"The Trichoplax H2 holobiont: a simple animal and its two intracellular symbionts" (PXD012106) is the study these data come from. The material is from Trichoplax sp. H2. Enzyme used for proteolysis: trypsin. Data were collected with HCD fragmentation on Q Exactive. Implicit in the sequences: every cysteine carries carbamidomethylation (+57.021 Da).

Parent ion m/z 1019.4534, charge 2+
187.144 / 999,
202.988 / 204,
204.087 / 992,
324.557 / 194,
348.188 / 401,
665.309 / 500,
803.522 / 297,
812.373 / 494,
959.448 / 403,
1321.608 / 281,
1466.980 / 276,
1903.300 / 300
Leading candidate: TIGGGEDSFNTFFSETGSGK
Estimated confidence: 90%
Mods: none
Elemental formula: C88H128N22O34
Precursor mass error: -2.0 ppm
Intensity explained: 58%
Backbone bonds with an ion: 5 of 19
Protein match: Tubulin alpha chain (TRIADDRAFT_54914, B3RTC5)
Annotated peaks: 187.144 [a2]; 348.188 [y4]; 665.309 [y7]; 812.373 [y8]; 959.448 [y9]; 1321.608 [y12]